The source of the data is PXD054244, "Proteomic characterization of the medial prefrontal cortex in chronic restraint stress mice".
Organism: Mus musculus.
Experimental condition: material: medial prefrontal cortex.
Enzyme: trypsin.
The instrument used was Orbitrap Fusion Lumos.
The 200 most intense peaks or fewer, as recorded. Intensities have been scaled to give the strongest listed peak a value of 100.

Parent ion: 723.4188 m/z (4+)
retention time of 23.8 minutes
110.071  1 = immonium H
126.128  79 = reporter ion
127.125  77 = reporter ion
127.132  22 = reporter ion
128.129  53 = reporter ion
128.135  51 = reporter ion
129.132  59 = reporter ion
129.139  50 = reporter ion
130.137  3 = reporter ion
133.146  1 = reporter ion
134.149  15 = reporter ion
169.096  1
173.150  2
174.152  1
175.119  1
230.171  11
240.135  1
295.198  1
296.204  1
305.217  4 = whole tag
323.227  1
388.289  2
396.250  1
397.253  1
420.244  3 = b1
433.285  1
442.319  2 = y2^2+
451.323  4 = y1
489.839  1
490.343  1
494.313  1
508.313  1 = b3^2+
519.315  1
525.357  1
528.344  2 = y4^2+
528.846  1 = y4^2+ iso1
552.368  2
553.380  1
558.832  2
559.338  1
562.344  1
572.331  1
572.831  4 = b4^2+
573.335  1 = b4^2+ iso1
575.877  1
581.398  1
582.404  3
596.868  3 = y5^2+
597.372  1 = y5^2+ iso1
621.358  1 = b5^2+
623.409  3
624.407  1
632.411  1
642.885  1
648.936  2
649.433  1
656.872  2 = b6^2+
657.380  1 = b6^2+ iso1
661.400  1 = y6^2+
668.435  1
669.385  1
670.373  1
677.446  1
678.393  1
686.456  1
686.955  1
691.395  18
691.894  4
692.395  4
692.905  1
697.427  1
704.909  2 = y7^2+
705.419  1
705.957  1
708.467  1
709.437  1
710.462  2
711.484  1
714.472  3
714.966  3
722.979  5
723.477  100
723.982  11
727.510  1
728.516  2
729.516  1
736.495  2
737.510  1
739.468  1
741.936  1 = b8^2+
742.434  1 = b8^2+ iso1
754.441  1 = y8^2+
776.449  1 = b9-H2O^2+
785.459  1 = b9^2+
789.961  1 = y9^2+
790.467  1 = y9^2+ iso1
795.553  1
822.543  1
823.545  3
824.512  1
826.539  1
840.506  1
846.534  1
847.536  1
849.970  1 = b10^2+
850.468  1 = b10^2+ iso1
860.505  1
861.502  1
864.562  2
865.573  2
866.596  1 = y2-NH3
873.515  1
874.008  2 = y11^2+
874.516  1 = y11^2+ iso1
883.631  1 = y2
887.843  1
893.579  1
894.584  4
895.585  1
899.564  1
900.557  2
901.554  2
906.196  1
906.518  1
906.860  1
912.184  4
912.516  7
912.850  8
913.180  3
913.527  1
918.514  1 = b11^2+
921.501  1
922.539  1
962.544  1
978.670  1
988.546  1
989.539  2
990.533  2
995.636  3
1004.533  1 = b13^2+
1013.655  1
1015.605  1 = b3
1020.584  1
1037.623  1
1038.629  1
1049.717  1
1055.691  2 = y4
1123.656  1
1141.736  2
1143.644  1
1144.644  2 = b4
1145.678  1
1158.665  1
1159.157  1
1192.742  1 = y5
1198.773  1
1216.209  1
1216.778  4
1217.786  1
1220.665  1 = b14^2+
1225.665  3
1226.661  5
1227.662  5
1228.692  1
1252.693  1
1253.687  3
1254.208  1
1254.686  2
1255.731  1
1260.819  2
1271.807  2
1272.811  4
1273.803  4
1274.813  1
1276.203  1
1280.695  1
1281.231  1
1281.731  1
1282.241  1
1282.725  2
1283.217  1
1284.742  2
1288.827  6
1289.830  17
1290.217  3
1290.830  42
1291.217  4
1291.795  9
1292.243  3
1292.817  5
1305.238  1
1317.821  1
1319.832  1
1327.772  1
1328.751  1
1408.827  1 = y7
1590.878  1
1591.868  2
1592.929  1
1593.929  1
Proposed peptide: [+304.2071]-DK[+304.2071]YEPAAVSEHGDK[+304.2071]K[+304.2071] (90%)
Chemical formula: C104[13C]28H212N24[15N]8O38
Error: +4.1 ppm
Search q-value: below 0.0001
Observed mass: 2889.646 Da